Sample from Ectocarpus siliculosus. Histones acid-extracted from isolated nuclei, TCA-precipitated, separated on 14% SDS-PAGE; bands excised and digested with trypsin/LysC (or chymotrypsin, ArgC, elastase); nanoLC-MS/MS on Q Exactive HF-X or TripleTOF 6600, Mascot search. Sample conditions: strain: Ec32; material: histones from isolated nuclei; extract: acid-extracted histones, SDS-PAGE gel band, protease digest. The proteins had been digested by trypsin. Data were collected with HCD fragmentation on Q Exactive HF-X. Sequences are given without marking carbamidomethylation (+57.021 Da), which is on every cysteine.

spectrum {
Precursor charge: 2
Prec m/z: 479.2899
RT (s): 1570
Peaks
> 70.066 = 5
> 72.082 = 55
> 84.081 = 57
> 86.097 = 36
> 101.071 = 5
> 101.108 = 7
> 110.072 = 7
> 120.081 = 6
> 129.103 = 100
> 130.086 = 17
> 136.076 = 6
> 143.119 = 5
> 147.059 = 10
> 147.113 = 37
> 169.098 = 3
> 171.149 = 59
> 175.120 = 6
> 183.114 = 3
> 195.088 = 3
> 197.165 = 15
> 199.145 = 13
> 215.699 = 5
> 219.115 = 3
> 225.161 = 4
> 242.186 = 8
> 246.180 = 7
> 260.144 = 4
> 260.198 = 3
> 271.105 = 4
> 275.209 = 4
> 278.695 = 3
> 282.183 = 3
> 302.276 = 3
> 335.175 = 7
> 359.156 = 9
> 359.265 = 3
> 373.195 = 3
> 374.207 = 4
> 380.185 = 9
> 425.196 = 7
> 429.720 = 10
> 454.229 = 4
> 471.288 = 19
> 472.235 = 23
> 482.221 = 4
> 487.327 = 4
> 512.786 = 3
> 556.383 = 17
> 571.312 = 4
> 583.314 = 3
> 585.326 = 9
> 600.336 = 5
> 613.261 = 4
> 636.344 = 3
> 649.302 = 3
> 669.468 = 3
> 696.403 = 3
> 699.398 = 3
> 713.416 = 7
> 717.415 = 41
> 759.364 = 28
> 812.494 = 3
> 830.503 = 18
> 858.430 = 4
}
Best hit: GGSSLPALKK, probability 90%
PTMs: none; Error: -0.2 ppm; Intensity explained: 37%; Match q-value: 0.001; Observed mass: 956.565 Da
Peak labels:
imm P: 70.066
imm K-NH3: 84.081
imm L/I: 86.097
imm K: 101.108
y_1-H2O: 129.103
y_1-NH3: 130.086
y_1: 147.113
b_4-H2O: 271.105
y_2: 275.209
y_5^2: 278.695
y_5: 556.383
y_6: 669.468
Another precursor seems to contribute: KITEQLVK (2+, m/z 479.80): b_2 242.186, y_2 246.180, y_3 359.265, y_4 487.327, b_5 600.336, b_6 713.416, y_6 717.415, b_7 812.494, y_7 830.503